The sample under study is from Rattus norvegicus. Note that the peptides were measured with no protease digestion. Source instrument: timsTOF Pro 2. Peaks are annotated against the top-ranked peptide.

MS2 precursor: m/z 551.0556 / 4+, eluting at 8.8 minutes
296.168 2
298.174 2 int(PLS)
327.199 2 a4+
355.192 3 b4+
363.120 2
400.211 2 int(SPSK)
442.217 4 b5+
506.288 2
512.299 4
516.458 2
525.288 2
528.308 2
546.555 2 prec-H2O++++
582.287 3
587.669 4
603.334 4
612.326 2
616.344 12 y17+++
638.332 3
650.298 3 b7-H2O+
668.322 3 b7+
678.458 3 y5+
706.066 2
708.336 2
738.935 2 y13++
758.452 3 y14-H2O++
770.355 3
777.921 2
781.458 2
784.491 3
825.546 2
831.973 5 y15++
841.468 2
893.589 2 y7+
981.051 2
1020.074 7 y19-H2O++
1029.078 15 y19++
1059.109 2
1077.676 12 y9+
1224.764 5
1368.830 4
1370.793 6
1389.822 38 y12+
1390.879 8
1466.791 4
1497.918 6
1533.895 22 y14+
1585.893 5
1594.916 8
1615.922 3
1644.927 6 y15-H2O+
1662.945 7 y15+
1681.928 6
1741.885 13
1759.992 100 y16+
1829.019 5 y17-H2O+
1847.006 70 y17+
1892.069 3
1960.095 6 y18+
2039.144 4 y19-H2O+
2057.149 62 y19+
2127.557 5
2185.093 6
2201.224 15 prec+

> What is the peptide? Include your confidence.
- SGPLSPEGSPSKSPSKKKKKF, probability 0.99

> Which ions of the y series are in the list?
y5, y7, y9, y12, y13, y14, y15, y16, y17, y18 and y19.